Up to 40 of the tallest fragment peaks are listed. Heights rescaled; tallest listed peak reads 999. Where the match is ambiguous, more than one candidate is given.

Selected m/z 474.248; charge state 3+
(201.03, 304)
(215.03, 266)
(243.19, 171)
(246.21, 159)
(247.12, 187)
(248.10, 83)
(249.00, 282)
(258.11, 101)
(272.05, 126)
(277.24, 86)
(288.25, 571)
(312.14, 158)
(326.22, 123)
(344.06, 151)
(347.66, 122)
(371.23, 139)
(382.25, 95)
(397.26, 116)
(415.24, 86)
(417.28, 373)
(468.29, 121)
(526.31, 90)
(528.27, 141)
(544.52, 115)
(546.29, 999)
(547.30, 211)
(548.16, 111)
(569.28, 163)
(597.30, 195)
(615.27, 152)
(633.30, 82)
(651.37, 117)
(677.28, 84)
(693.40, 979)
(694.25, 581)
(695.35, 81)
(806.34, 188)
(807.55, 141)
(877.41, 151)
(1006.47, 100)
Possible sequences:
#1 TLEAEALFEELR (high)
Molecular formula: C63H101N15O22 | Share of listed intensity explained: 66% | Observed mass: 1419.722 Da | Residues the ladder does not order: T1-L2, L11-R12
Peak assignments: {"288.25": "y2", "417.28": "y3", "546.29": "y4", "693.40": "y5", "806.34": "y6", "877.41": "y7", "1006.47": "y8", "215.03": "b2", "344.06": "b3", "415.24": "b4", "615.27": "b6", "528.27": "y4-H2O", "326.22": "b3-H2O", "397.26": "b4-H2O", "526.31": "b5-H2O", "597.30": "b6-H2O", "468.29": "precursor-H2O(3+)", "547.30": "y4 13C", "694.25": "y5 13C"}

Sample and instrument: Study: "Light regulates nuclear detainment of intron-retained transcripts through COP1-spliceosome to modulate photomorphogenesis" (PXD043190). Source organism: Arabidopsis thaliana. Digestion of the proteins employed trypsin. Tandem mass spectra were obtained on Orbitrap Fusion by means of HCD fragmentation. Low-resolution MS/MS; allow 0.5 m/z on fragment masses.